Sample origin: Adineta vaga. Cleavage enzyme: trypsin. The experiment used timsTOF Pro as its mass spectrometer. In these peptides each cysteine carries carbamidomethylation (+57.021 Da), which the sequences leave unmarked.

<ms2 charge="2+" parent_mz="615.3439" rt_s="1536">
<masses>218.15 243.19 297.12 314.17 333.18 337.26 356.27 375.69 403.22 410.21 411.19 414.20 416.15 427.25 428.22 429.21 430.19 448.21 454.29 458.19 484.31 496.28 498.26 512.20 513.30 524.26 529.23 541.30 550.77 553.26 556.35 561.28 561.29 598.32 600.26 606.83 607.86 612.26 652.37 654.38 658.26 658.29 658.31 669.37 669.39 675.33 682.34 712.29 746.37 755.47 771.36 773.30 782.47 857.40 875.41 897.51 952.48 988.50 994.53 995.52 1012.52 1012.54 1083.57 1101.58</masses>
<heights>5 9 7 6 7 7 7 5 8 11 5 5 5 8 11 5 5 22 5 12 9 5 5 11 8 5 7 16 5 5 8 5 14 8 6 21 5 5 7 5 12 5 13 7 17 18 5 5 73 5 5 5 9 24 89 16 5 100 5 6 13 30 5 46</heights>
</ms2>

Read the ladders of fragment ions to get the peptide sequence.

Converting the precursor at m/z 615.3439 (2+) to neutral mass gives 1228.673 Da.

From a start of water plus a proton (19.018), the y ions read from the C-terminal end:
y2 218.15: +199.13 = perhaps A + K (order unknown)
y3 333.18: +115.03 = D
y4 448.21: +115.03 = D
y5 561.29: +113.08 = L/I
y6 675.33: +114.04 = N
y7 746.37: +71.04 = A
y8 875.41: +129.04 = E
y9 988.50: +113.09 = L/I
y10 1101.58: +113.08 = L/I
Beyond the last y ion, up to the whole peptide (MH+): 128.10 = K

Starting from a proton (1.007), the b series reads from the N-terminus:
b? 484.31: +483.30 = an open gap
b? 669.39: +185.08 = perhaps A + N, or G + Q (order unknown)
b? 782.47: +113.08 = L/I
b? 897.51: +115.04 = D
b? 1012.54: +115.03 = D
b? 1083.57: +71.03 = A
Step from the last b ion to MH+ less water: 128.10 = K

With a calculated mass of 1228.666 Da, KLLEANIDDAK is the matched peptide. Note that the steps do not separate L from I.

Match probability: 99%
Fragment annotation: y2 (218.15), internal-LEA (314.17), y3 (333.18), b3-H2O (337.26), internal-ANID (414.20), internal-LLEA (427.25), y8-H2O^2 (429.21), y4-H2O (430.19), y4 (448.21), internal-NIDD (458.19), b4 (484.31), b9-NH3^2 (498.26), y5 (561.29), precursor-NH3^2 (606.83), b6-NH3 (652.37), y6-NH3 (658.31), b6 (669.39), y6 (675.33), y7 (746.37), b7 (782.47), y8-H2O (857.40), y8 (875.41), b8 (897.51), y9 (988.50), b9-H2O (994.53), b9-NH3 (995.52), b9 (1012.54), b10 (1083.57), y10 (1101.58)